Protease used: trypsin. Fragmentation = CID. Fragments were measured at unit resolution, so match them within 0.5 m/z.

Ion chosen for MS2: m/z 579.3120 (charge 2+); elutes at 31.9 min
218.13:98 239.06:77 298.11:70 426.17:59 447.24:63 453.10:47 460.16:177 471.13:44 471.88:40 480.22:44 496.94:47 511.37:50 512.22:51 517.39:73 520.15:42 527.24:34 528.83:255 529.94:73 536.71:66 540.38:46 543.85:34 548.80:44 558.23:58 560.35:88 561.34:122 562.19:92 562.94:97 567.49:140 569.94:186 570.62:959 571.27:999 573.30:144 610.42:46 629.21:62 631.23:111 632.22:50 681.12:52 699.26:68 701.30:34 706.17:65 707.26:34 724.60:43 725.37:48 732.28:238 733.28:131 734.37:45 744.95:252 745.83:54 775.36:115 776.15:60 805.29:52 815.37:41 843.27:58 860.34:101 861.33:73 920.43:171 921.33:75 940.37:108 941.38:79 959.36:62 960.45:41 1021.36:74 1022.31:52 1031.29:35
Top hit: TPVQTALNDAK [confident, 99%]
Theoretical neutral mass: 1156.6088 Da
Mass error: +0.6 ppm
Intensity explained: 51%
Backbone bonds with an ion: 8 of 10
Assignments:
218.13,y2
447.24,y4
560.35,y5
631.23,y6
732.28,y7
860.34,y8
959.36,y9
480.22,y9^2
528.83,y10^2
298.11,b3
426.17,b4
527.24,b5
940.37,b9
570.62,precursor-18^2
571.27,precursor-17^2
632.22,y6 M+1
733.28,y7 M+1
960.45,y9 M+1